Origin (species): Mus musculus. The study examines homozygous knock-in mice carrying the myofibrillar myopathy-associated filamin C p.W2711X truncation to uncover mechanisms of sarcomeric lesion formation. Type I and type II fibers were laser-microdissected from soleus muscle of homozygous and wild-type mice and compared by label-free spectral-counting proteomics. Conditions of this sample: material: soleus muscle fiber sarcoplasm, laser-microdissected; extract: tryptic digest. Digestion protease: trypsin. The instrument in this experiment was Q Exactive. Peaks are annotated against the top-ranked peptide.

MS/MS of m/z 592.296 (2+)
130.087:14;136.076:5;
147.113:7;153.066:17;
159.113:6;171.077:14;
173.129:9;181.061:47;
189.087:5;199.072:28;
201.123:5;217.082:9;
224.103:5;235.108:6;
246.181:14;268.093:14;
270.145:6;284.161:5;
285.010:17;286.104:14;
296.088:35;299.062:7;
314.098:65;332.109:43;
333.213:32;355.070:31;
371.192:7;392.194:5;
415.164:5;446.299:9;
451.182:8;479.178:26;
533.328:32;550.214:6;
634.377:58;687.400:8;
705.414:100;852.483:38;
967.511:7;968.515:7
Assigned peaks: 147.11 -> y1, 246.18 -> y2, 333.21 -> y3, 446.30 -> y4, 533.33 -> y5, 634.38 -> y6, 705.41 -> y7, 852.48 -> y8, 967.51 -> y9, 217.08 -> b2, 332.11 -> b3, 479.18 -> b4, 550.21 -> b5, 130.09 -> y1-NH3, 687.40 -> y7-H2O, 199.07 -> b2-H2O, 314.10 -> b3-H2O, 189.09 -> a2, 451.18 -> a4, 173.13 -> SL-CO internal, 201.12 -> SL internal, 968.52 -> y9 13C
Candidates, best first:
1) (fo)-STDFATSLSVK - fairly high
Modifications: formylation on the N-terminus; Monoisotopic mass: 1182.5768 Da; Share of listed intensity explained: 68%; Bonds covered: 9 of 10; From protein: Titin (Ttn, A2ASS6); Protein positions: 24383-24393; Precursor neutral mass: 1182.577 Da